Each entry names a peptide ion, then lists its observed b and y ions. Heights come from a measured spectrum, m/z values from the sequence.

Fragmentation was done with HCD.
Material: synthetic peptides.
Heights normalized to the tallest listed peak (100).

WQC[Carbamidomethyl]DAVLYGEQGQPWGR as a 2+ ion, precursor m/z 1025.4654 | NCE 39
175.119 48 y_1
232.140 26 y_2
315.145 31 b_2
515.273 100 y_4
643.331 6 y_5
700.353 26 y_6
828.411 32 y_7
957.454 9 y_8
1014.475 70 y_9
1177.538 75 y_10
1290.623 73 y_11
1389.691 21 y_12
1460.728 20 y_13
1575.755 6 y_14

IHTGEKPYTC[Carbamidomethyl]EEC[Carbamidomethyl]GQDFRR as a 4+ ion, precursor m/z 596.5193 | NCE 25
175.119 2 y_1
239.648 5 y_3^2
251.150 29 b_2
352.198 3 b_3
469.717 2 y_7^2
514.264 1 b_9^2
534.238 3 y_8^2
573.240 9 y_13^3
594.279 1 b_10^2
598.759 2 y_9^2
615.938 4 y_14^3
677.960 14 y_16^3
678.775 3 y_10^2
711.642 100 y_17^3
729.298 7 y_11^2
757.329 3 y_18^3
810.830 4 y_12^2
859.357 17 y_13^2
953.391 2 b_16^2

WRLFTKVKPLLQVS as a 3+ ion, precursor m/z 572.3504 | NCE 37
106.050 69 y_1
205.118 66 y_2
343.188 22 b_2
466.279 21 b_7^2
530.327 45 b_8^2
603.340 26 b_4
635.395 54 b_10^2
656.398 37 y_6
691.937 100 b_11^2
704.388 36 b_5
755.966 100 b_12^2
832.483 27 b_6
931.551 39 b_7
1059.646 53 b_8

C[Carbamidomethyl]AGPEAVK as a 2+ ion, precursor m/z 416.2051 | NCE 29
147.113 74 y_1
232.075 43 b_2
246.181 14 y_2
317.218 14 y_3
543.314 20 y_5
600.335 100 y_6
671.372 20 y_7

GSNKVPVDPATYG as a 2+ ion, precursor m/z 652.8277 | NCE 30
145.061 3 b_2
239.103 66 y_2
259.104 3 b_3
340.150 18 y_3
387.199 32 b_4
399.211 3 b_8^2
447.738 22 b_9^2
483.256 9 b_10^2
486.267 100 b_5
508.240 29 y_5
533.780 11 b_11^2
583.320 5 b_6
615.312 3 b_12^2
623.267 6 y_6
682.388 15 b_7
797.415 51 b_8
819.388 23 y_8
918.457 5 y_9
965.505 21 b_10
1066.553 24 b_11

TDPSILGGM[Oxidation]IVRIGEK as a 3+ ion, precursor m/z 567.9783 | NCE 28
147.113 10 y_1
217.082 31 b_2
333.177 2 y_3
401.167 2 b_4
446.261 3 y_4
509.789 5 y_9^2
514.251 2 b_5
538.300 39 y_10^2
594.842 46 y_11^2
602.362 3 y_5
627.335 3 b_6
651.384 26 y_12^2
694.900 39 y_13^2
701.430 5 y_6
743.427 100 y_14^2
800.940 5 y_15^2
1018.571 2 y_9
1075.593 5 y_10
1188.677 2 y_11

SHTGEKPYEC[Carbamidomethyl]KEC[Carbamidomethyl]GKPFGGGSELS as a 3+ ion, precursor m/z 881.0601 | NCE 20
219.134 10 y_2
225.098 73 b_2
326.146 18 b_3
606.273 9 y_7
640.305 13 b_6
659.298 20 b_11^2
723.820 28 b_12^2
803.835 13 b_13^2
850.394 52 y_9
896.393 71 b_15^2
1001.438 25 y_18^2
1029.464 13 b_9
1035.510 16 y_11
1075.475 13 b_19^2
1158.517 40 y_21^2
1195.541 20 y_12
1209.041 100 y_22^2

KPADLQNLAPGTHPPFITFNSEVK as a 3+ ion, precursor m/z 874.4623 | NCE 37
147.113 83 y_1
226.155 26 b_2
246.181 73 y_2
297.192 19 b_3
375.224 6 y_3
384.206 7 b_7^2
412.219 25 b_4
440.748 4 b_8^2
462.256 21 y_4
576.299 24 y_5
591.314 35 y_10^2
639.840 80 y_11^2
653.362 25 b_6
672.357 5 b_13^2
723.367 29 y_6
767.405 39 b_7
769.410 4 b_15^2
824.415 54 y_7
835.930 16 y_15^2
842.944 8 b_16^2
871.449 6 y_16^2
880.489 31 b_8
899.486 8 b_17^2
937.499 33 y_8
950.010 5 b_18^2
951.526 81 b_9
1023.544 6 b_19^2
1080.565 3 b_20^2
1084.567 21 y_9
1105.584 9 y_20^2
1105.600 9 b_11
1181.620 54 y_10
1198.616 4 y_22^2
1206.648 16 b_12
1278.673 100 y_11
1343.707 25 b_13
1415.732 4 y_12
1670.854 14 y_15